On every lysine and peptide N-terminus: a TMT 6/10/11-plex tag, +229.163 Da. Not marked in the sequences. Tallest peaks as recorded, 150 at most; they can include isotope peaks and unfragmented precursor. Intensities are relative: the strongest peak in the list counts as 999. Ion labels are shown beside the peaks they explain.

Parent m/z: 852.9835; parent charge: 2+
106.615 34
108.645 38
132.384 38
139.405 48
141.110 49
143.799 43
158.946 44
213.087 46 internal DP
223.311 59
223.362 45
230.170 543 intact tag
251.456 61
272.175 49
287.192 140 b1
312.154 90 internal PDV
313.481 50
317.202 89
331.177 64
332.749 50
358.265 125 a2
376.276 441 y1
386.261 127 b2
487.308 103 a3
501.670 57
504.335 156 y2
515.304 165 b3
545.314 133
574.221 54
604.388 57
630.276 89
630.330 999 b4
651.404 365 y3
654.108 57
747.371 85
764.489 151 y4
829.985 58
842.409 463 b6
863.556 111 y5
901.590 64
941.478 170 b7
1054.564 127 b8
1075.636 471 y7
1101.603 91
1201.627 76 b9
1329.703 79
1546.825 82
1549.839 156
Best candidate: GVEDPDVIFQK, probability 99%
Mods: only the fixed ones | Calculated monoisotopic mass: 1703.9500 Da | Mass error: +1.4 ppm | Bond coverage: 9 of 10 | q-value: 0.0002 | Source protein: TRAF-type zinc finger domain-containing protein 1 (TRAFD1, A0A8I3P7C2) | Measured neutral mass: 1703.952 Da

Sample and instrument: The origin of the sample is Canis lupus familiaris. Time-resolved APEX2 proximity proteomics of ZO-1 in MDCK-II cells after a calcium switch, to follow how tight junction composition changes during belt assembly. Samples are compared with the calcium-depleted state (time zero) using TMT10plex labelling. Experimental condition: strain: MDCK-II. Proteins were cut into peptides with trypsin. MS used: Orbitrap Fusion Lumos.